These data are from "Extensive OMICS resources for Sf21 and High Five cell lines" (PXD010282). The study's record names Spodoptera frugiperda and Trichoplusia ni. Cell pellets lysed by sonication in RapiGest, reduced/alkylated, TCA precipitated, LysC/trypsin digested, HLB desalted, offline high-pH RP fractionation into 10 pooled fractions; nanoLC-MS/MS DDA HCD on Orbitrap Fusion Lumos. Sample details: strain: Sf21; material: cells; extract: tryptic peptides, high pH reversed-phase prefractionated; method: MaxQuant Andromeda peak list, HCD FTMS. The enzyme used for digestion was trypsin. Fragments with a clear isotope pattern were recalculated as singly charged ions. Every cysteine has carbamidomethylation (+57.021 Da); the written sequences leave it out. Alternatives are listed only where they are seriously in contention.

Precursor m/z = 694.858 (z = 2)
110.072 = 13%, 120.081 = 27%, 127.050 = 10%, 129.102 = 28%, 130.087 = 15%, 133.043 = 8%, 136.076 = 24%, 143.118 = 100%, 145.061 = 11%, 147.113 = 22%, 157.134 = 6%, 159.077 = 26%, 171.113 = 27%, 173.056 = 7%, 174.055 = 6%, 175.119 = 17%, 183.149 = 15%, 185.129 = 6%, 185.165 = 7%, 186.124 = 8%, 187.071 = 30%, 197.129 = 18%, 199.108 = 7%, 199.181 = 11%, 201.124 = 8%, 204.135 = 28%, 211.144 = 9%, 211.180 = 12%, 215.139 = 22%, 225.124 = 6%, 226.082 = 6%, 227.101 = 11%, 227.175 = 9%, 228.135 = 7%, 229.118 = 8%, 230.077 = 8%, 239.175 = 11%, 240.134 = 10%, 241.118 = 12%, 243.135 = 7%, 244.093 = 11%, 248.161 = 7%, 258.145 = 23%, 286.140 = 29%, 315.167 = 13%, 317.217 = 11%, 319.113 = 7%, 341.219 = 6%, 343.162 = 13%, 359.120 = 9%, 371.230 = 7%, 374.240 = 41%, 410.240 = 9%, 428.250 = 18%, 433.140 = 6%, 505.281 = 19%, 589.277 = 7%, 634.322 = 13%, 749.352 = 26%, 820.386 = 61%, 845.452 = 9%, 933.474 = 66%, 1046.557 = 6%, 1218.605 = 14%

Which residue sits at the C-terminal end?
Lysine, K.

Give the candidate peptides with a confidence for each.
{"GLN(+0.98)GILADEMGLGK": "95%"}

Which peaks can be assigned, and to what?
143.118: a(2) | 933.474: y(9) | 820.386: y(8) | 374.240: y(4) | 187.071: internal-AD | 286.140: b(3) | 129.102: y(1)-H2O | 204.135: y(2) | 171.113: b(2) | 159.077: internal-AD-CO | 749.352: y(7) | 258.145: a(3) | 147.113: y(1) | 505.281: y(5) | 130.087: y(1)-NH3 | 1218.605: y(12) | 343.162: b(4) | 634.322: y(6) | 315.167: a(4) | 199.181: internal-IL-CO | 317.217: y(3) | 145.061: internal-N(+0.98)G-CO | 227.175: internal-IL | 201.124: internal-LN(+0.98)-CO | 229.118: internal-LN(+0.98) | 186.124: y(2)-H2O | 228.135: internal-GLG | 173.056: internal-N(+0.98)G | 185.129: internal-LA | 157.134: internal-LA-CO | 1046.557: y(10) | 433.140: internal-DEMG

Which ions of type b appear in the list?
b2, b3 and b4.